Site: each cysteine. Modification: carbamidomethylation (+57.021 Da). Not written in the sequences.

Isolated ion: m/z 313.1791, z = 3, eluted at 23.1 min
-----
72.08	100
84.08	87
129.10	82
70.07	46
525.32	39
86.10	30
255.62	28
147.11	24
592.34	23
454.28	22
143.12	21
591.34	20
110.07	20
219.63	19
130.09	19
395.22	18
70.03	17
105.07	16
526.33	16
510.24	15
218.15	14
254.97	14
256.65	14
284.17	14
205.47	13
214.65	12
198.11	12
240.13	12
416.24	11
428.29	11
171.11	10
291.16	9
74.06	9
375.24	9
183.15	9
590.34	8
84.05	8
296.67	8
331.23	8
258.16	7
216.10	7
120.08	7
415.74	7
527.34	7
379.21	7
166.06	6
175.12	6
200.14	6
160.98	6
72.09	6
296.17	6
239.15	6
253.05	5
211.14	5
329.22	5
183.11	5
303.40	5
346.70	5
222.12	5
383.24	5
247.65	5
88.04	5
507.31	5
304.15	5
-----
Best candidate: TRHDPLAK 99%
Formula: C40H68N14O12
Cleavages seen: 6 of 7
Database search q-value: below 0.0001
Protein: Small ribosomal subunit protein mS26 (MRPS26, Q9BYN8)
Location: 29-36
Protein's organism: Homo sapiens
Observed mass: 936.515 Da
Residues the ladder does not order: T1-R2
Marked peaks:
84.08 immonium K-NH3
129.10 y1-H2O
70.07 immonium P
86.10 immonium L/I
255.62 b4++
147.11 y1
110.07 immonium H
130.09 y1-NH3
395.22 b3
510.24 b4
218.15 y2
214.65 y4++
198.11 b3++
428.29 y4
74.06 y1++
331.23 y3
258.16 b2
200.14 y2-H2O
88.04 immonium D
304.15 b5++

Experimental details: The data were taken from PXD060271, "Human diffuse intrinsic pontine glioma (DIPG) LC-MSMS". Sample source (organism): Homo sapiens. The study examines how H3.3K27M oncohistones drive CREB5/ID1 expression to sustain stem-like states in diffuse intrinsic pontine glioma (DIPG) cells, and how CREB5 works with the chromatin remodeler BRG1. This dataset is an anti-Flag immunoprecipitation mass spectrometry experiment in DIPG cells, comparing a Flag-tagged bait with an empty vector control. Proteins were cut into peptides with trypsin. Setup: Q Exactive HF, HCD.